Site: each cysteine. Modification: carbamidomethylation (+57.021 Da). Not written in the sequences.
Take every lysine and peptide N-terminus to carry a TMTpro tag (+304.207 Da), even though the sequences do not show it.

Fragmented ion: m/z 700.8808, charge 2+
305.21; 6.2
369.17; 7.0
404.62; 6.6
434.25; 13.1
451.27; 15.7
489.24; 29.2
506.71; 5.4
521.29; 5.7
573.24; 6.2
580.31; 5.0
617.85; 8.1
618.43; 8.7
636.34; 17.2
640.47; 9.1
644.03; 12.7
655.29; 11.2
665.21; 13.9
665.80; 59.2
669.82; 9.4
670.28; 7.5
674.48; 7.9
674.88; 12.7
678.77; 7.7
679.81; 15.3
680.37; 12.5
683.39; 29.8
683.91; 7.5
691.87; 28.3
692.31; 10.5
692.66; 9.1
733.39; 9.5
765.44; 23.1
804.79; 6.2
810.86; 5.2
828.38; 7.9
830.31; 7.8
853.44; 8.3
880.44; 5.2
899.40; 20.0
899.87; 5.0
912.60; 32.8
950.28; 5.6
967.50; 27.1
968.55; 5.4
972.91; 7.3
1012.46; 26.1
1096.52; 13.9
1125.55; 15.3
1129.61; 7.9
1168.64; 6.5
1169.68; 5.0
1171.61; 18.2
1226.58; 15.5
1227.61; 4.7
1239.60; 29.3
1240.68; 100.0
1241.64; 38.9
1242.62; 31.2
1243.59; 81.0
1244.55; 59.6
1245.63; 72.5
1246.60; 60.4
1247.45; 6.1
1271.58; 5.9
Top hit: ESFCALLTR
Match confidence: 0.90
Mods: only the fixed ones; Error: +1.2 ppm; Backbone bonds with an ion: 8 of 8; Protein match: Transcriptional regulator, MarR family (KY5_5098c, A0A291QF24); Position in protein: 139-147; Organism: Streptomyces formicae; Precursor neutral mass: 1399.747 Da; Stretches of unproven order: none
Ions assigned: 434.25 b1 | 521.29 b2 | 573.24 y5 | 640.47 a3 | 691.87 precursor-H2O++ | 733.39 y6 | 828.38 b4 | 880.44 y7 | 899.40 b5 | 967.50 y8 | 968.55 y8 isotope | 1012.46 b6 | 1125.55 b7 | 1226.58 b8 | 1227.61 b8 isotope

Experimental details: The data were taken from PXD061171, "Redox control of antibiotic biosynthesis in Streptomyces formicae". The sample was taken from Streptomyces formicae. Sample details: material: whole-cell biomass; medium: SFM agar; time: 5 days growth. Enzyme used for proteolysis: trypsin. For these measurements the instrument was Orbitrap Eclipse and fragmentation was done by CID. Fragment tolerance: 0.5 m/z.